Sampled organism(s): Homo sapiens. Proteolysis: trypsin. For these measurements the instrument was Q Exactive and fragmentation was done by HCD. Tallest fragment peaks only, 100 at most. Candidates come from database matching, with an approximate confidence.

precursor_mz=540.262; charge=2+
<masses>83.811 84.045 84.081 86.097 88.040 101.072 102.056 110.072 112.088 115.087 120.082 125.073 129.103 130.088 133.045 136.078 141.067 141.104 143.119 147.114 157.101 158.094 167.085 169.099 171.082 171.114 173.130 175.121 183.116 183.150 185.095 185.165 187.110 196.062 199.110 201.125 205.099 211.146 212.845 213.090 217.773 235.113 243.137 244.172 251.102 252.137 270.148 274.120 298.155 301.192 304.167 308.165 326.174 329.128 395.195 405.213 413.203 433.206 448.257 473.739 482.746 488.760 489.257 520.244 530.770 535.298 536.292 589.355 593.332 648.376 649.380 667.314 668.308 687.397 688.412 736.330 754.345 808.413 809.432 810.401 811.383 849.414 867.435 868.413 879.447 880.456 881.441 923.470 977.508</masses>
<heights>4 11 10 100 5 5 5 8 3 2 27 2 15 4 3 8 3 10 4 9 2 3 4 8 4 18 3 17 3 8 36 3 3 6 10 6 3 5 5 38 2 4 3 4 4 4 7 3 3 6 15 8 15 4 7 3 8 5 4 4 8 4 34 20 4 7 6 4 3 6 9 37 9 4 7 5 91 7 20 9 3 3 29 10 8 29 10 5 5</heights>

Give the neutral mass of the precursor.
A neutral mass of 1078.509 Da follows from (m/z − 1.00728) × 2.

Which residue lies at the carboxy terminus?
R (arginine).

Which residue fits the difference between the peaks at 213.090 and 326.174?
That is a gap of 113.084, so it matches leucine or isoleucine (L/I) (residue mass 113.084).

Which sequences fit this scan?
DPLSFSEER
Confidence: 99%

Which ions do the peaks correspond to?
175.121 y(1) +R; 304.167 y(2) +E; 433.206 y(3) +E; 520.244 y(4) +S; 667.314 y(5) +F; 754.345 y(6) +S; 867.435 y(7) +L; 482.746 y(8) 2+ +P; 213.090 b(2) +DP; 326.174 b(3) +L; 413.203 b(4) +S; 158.094 y(1)-NH3; 736.330 y(6)-H2O; 849.414 y(7)-H2O; 473.739 y(8)-H2O 2+; 308.165 b(3)-H2O; 395.195 b(4)-H2O; 88.040 a(1); 185.095 a(2); 173.130 internal LS-CO; 183.116 internal LS-H2O; 183.150 internal PL-CO; 201.125 internal LS; 211.146 internal PL; 235.113 internal SF; 84.045 imm E-H2O; 86.097 imm L/I; 102.056 imm E; 112.088 imm R-NH3; 120.082 imm F

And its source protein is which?
Catenin alpha-1 (CTNNA1, P35221), residues 292 to 300.

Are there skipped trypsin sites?
No, none.